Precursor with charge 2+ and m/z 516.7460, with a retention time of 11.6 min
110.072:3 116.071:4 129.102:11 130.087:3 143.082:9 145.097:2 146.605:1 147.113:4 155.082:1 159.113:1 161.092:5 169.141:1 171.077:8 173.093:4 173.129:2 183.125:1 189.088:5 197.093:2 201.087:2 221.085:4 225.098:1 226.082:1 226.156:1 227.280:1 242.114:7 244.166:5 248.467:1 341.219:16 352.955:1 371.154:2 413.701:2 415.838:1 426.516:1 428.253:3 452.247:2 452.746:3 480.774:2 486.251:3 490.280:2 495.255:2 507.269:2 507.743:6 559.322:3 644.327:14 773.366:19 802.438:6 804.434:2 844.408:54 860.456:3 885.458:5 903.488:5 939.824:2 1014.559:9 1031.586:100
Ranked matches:
1. STAEESSPPK, almost certain
Modifications: none; Theoretical neutral mass: 1031.4771 Da; Mass error: +0.3 ppm; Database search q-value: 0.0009; Source protein: Histone-lysine N-methyltransferase SETD2 (SETD2, Q9BYW2); Measured neutral mass: 1031.477 Da
Fragment matches:
| m/z | ion |
|---|---|
| 129.102 | y1-H2O |
| 130.087 | y1-NH3 |
| 145.097 | int. TA-CO |
| 147.113 | y1 |
| 155.082 | int. TA-H2O |
| 161.092 | a2 |
| 171.077 | b2-H2O |
| 173.093 | int. TA |
| 189.088 | b2 |
| 201.087 | int. AE |
| 226.156 | y2-H2O |
| 242.114 | b3-H2O |
| 244.166 | y2 |
| 341.219 | y3 |
| 371.154 | b4-H2O |
| 413.701 | y8-H2O 2+ |
| 428.253 | y4 |
| 507.743 | parent-H2O 2+ |
| 644.327 | y6 |
| 773.366 | y7 |
| 844.408 | y8 |

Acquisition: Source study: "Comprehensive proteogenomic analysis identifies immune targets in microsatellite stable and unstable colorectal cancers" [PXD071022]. The specimen is from Homo sapiens. The sample: material: primary tumor tissue (colon); clinical group: colorectal adenocarcinoma; extract: HLA class I peptides (W6/32 immunoprecipitation). There was no protease digestion in this experiment. The instrument in this experiment was Orbitrap Ascend.